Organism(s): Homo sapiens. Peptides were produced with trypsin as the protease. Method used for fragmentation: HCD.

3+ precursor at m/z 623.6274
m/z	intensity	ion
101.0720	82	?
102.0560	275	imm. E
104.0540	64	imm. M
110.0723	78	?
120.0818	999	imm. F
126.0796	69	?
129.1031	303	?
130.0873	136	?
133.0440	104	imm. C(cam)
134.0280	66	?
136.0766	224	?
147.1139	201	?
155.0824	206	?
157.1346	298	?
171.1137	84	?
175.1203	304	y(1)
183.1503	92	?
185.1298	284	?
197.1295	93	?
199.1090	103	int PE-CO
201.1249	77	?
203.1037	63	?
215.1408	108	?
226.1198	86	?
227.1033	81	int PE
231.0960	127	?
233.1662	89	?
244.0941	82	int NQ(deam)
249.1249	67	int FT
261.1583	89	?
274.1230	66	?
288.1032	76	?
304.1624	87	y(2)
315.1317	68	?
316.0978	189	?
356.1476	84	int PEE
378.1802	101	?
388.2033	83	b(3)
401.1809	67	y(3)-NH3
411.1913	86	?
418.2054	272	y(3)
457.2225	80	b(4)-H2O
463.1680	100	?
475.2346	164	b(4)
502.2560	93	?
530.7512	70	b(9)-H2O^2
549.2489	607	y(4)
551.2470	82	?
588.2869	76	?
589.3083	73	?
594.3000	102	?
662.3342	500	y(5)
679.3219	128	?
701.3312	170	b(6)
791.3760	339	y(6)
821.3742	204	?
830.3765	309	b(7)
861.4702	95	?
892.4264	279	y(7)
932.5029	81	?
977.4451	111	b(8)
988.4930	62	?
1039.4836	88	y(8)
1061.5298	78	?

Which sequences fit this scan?
#1 KC(cam)VSPEEFTEIMNQ(deam)R (almost certain)

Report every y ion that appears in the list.
y1, y2, y3, y4, y5, y6, y7 and y8.